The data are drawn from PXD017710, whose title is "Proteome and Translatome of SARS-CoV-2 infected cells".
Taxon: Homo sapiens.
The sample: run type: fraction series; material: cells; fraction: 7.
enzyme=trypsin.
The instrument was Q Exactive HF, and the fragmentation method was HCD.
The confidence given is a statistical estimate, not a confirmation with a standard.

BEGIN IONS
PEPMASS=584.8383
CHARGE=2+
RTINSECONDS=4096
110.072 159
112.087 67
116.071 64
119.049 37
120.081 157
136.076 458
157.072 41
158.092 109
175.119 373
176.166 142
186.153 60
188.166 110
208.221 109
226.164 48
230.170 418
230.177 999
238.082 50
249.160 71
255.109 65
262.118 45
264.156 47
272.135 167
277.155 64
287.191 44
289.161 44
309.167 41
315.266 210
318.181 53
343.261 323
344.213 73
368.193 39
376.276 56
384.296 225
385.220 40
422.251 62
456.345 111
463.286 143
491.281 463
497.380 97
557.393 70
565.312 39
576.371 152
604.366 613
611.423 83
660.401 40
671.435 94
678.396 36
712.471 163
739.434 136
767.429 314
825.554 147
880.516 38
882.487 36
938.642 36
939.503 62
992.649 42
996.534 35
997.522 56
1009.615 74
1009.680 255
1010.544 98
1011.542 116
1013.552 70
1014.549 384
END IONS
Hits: {"(+229.16)-GGFLYLNR": "99%"}
Calculated mass: 1167.6603 Da; Mass error: +1.5 ppm; Explained intensity: 44%; Bond coverage: 7 of 7; Species: Homo sapiens
Annotated peaks: 112.087 [Imm-R-NH3] | 120.081 [Imm-F] | 136.076 [Imm-Y] | 158.092 [y1-NH3] | 175.119 [y1] | 230.170 [whole tag] | 272.135 [y2-NH3] | 287.191 [b1] | 289.161 [y2] | 318.181 [internal GFL] | 344.213 [b2] | 385.220 [y3-NH3] | 463.286 [a3] | 491.281 [b3] | 565.312 [y4] | 576.371 [a4] | 604.366 [b4] | 678.396 [y5] | 739.434 [a5] | 767.429 [b5] | 880.516 [b6] | 882.487 [y7]